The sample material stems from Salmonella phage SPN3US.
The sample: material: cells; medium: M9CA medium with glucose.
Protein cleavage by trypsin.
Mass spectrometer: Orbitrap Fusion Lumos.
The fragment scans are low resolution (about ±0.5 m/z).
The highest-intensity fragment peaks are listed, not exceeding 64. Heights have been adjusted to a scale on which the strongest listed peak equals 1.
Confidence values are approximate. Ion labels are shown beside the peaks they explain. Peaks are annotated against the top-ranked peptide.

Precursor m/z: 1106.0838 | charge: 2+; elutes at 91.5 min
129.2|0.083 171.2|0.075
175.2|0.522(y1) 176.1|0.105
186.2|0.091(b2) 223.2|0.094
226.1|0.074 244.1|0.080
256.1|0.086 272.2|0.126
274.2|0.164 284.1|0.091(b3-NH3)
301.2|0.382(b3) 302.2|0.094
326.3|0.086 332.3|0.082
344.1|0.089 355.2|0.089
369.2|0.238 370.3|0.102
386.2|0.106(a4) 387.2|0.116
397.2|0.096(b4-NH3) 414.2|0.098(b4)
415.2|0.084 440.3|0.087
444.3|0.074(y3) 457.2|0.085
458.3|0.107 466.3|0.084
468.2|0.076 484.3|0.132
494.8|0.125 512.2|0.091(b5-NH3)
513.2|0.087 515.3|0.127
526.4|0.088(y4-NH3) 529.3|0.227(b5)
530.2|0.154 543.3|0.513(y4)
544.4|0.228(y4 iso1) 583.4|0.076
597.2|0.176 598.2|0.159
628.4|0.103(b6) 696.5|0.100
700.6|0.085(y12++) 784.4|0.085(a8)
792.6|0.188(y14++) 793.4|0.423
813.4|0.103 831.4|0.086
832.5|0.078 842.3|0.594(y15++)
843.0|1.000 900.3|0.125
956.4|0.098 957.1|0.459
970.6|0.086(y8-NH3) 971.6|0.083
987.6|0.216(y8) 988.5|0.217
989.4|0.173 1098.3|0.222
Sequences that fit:
- ANDIDVPSALIDSEIDVLRR, 99%
Modifications: none
Chemical formula: C94H159N27O34
Theoretical neutral mass: 2210.1543 Da
Backbone bonds with an ion: 10 of 19
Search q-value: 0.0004
Precursor neutral mass: 2210.153 Da